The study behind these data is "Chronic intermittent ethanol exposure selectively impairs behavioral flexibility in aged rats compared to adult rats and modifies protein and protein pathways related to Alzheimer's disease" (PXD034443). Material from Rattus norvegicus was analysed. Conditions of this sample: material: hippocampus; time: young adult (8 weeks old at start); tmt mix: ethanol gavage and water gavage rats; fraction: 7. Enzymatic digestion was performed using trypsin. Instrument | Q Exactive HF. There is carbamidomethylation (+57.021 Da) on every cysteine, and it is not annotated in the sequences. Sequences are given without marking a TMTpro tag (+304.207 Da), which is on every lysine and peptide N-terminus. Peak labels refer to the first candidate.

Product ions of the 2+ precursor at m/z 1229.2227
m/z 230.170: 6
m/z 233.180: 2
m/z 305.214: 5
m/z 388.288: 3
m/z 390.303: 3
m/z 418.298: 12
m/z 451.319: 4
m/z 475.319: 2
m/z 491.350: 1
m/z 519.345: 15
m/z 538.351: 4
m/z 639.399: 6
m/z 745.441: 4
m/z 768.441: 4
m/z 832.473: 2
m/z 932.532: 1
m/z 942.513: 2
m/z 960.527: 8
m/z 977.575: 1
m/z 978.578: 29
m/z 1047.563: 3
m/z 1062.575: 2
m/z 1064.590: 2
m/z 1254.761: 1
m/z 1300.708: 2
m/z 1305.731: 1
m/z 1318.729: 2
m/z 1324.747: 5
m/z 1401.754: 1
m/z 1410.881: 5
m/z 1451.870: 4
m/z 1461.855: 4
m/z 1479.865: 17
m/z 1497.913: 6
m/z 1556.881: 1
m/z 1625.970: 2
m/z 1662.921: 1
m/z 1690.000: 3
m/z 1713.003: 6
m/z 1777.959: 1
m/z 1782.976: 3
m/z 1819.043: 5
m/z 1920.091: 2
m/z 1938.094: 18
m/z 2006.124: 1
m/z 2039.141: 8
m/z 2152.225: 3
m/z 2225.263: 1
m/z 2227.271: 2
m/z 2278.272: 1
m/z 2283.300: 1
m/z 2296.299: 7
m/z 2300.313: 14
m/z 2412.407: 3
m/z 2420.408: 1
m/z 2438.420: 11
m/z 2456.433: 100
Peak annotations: y6+ = 978.578; b8+ = 1479.865; b2+ = 519.345; b1+ = 418.298; b6+ = 960.527; y10+ = 1713.003; y3+ = 639.399; y8+ = 1497.913; b11+ = 1819.043; tag ion = 305.214; y7+ = 1410.881; a8+ = 1451.870; b4+ = 745.441; y1+ = 451.319; y2+ = 538.351; b8-H2O+ = 1461.855; y4+ = 768.441; a1+ = 390.303; b10+ = 1690.000; b7+ = 1047.563; b5+ = 832.473; b12+ = 1920.091; y9+ = 1625.970; b6-H2O+ = 942.513; a6+ = 932.532; a2+ = 491.350
Top candidate: LTPESQSKPLETSK
Match confidence: 99%
Monoisotopic mass: 2456.4308 Da | Matched intensity: 43% | From protein: Synaptojanin-1 (Synj1, Q62910) | Species: Rattus norvegicus | Observed mass: 2456.431 Da